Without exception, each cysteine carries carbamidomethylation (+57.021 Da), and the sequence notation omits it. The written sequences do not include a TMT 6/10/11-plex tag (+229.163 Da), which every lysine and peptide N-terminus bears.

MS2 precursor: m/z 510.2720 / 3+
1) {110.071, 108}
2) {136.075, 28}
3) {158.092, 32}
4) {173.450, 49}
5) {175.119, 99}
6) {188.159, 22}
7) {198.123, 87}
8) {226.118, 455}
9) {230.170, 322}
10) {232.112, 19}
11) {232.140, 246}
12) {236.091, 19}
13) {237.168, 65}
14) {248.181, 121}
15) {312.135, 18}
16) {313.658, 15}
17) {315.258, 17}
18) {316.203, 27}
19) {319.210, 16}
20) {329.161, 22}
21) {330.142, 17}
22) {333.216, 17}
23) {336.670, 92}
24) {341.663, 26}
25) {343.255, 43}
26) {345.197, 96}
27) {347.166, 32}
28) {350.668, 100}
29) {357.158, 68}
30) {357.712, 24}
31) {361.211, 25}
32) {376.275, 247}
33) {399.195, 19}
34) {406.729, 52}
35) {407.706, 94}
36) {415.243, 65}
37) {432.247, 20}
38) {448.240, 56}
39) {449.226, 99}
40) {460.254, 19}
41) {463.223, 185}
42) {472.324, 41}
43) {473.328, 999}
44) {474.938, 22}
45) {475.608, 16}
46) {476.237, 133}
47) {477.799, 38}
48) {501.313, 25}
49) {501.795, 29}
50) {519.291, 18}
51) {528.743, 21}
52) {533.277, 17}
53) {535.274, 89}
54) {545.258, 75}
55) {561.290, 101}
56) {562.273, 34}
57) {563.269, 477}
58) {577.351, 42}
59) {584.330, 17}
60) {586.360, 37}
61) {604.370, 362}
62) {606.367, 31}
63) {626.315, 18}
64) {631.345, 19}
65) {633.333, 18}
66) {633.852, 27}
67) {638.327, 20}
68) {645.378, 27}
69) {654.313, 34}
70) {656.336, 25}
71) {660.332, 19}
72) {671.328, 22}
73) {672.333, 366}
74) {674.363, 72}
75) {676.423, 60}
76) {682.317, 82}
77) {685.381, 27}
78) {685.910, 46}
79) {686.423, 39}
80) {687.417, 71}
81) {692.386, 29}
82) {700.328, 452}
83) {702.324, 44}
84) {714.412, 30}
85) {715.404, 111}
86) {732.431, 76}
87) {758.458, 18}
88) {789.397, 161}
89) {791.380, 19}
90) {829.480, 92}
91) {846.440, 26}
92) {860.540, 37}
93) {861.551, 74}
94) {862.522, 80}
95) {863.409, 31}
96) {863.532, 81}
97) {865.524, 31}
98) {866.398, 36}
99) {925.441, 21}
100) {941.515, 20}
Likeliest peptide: DMSHPQMPK
ID confidence: 0.99
Modifications: only the fixed ones
Stretches of unproven order: none
Annotation: {"473.328": "y2", "563.269": "b3", "226.118": "internal PQ", "700.328": "b4", "672.333": "a4", "604.370": "y3", "230.170": "tag ion", "376.275": "y1", "463.223": "b6++", "476.237": "b2", "715.404": "y4-NH3", "110.071": "Imm-H", "350.668": "b4++", "345.197": "b1", "829.480": "y5", "535.274": "a3", "198.123": "internal PQ-CO", "682.317": "b4-H2O", "732.431": "y4", "545.258": "b3-H2O", "357.158": "internal PQM", "237.168": "y2++", "415.243": "y5++", "448.240": "a2", "406.729": "y5-NH3++", "586.360": "y3-H2O", "714.412": "y4-H2O", "341.663": "b4-H2O++", "528.743": "b7++", "925.441": "b6", "399.195": "b5++"}

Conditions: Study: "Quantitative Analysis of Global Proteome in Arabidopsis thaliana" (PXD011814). Sample from Arabidopsis thaliana. The sample: material: seedling. Proteins were proteolysed with trypsin. Data were collected with HCD fragmentation on Q Exactive.